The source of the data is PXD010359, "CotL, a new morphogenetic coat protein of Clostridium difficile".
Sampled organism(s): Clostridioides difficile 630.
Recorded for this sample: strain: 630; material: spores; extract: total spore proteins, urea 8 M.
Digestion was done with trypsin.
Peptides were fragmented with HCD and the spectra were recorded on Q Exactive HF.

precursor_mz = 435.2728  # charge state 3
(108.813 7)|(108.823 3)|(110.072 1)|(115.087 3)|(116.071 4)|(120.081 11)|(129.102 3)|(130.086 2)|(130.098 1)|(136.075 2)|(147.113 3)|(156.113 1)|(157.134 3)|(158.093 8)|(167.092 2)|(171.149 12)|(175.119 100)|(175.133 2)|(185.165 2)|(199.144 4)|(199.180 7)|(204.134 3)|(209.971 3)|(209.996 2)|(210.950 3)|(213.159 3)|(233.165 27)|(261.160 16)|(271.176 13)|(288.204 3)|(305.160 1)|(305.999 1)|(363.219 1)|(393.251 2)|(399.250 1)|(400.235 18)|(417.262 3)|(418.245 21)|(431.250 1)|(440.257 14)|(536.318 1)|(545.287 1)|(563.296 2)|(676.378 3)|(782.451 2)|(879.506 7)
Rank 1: VVIIPGH[Carbamidomethyl]TLIGK 35%
Marked peaks: 110.072 [immonium H], 129.102 [y_1-H2O], 130.086 [y_1-NH3], 147.113 [y_1], 171.149 [a_2], 199.144 [b_2], 204.134 [y_2], 363.219 [y_6^2+], 431.250 [y_8-H2O^2+], 440.257 [y_8^2+], 782.451 [y_7], 879.506 [y_8]